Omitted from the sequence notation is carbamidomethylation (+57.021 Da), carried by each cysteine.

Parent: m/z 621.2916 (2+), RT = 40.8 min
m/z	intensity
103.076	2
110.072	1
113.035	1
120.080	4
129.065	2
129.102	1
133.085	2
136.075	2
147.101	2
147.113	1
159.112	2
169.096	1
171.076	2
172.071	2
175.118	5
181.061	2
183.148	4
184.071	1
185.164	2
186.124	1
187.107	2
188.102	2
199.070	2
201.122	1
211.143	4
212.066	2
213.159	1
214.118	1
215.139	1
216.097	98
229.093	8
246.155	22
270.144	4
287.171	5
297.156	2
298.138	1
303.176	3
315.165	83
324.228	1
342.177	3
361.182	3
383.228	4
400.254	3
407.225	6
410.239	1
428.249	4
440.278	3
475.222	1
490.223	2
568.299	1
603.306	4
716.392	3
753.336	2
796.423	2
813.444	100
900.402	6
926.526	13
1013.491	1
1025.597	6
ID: NNIFMFGDGAR
Assignment confidence: fairly high, 90%
Mods: none; Mass error: +2.2 ppm; Matched intensity: 13%; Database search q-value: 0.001; Measured neutral mass: 1240.569 Da
Ions assigned:
246.155,y(2)
229.093,b(2)
900.402,y(8)
175.118,y(1)
120.080,Imm-F
303.176,y(3)
342.177,b(3)
212.066,b(2)-NH3
753.336,y(7)
475.222,y(5)
1013.491,y(9)

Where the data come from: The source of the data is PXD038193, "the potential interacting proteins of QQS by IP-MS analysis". The sample under study is from Arabidopsis thaliana. Recorded for this sample: material: anthers; time: flower stage 12-15; genotype: QQS overexpression (35S:QQS-GFP); extract: anti-GFP immunoprecipitation. The protease used was trypsin. For these measurements the instrument was LTQ and fragmentation was done by HCD.